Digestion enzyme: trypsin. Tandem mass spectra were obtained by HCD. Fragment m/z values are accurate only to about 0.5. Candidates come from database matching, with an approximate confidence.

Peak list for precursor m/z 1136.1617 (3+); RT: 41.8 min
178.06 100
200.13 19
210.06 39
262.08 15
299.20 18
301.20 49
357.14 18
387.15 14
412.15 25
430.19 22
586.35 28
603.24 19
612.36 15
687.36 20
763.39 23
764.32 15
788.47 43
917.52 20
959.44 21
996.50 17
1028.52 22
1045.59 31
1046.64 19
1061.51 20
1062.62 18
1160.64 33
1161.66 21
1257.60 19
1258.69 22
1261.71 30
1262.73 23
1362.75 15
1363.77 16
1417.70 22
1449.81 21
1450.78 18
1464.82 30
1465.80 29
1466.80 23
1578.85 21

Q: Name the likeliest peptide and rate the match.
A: AKVPTDEC(+57.02)C(+57.02)PVC(+57.02)PEGQESTTDQETTGVEGPK
Conf.: 0.99
Not ruled out: n/a

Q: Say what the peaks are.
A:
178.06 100 n/a
200.13 19 b2
210.06 39 n/a
262.08 15 n/a
299.20 18 b3
301.20 49 y3
357.14 18 n/a
387.15 14 n/a
412.15 25 y4-H2O
430.19 22 y4
586.35 28 y6
603.24 19 n/a
612.36 15 b6
687.36 20 y7
763.39 23 n/a
764.32 15 n/a
788.47 43 y8
917.52 20 y9
959.44 21 n/a
996.50 17 n/a
1028.52 22 y10-NH3
1045.59 31 y10
1046.64 19 y10 isotope
1061.51 20 b9
1062.62 18 n/a
1160.64 33 y11
1161.66 21 y11 isotope
1257.60 19 b11
1258.69 22 n/a
1261.71 30 y12
1262.73 23 y12 isotope
1362.75 15 y13
1363.77 16 n/a
1417.70 22 b12
1449.81 21 y14
1450.78 18 y14 isotope
1464.82 30 n/a
1465.80 29 n/a
1466.80 23 n/a
1578.85 21 y15

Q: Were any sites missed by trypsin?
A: 1 missed, following K2.

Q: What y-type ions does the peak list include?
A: y3, y4, y6, y7, y8, y9, y10, y11, y12, y13, y14 and y15.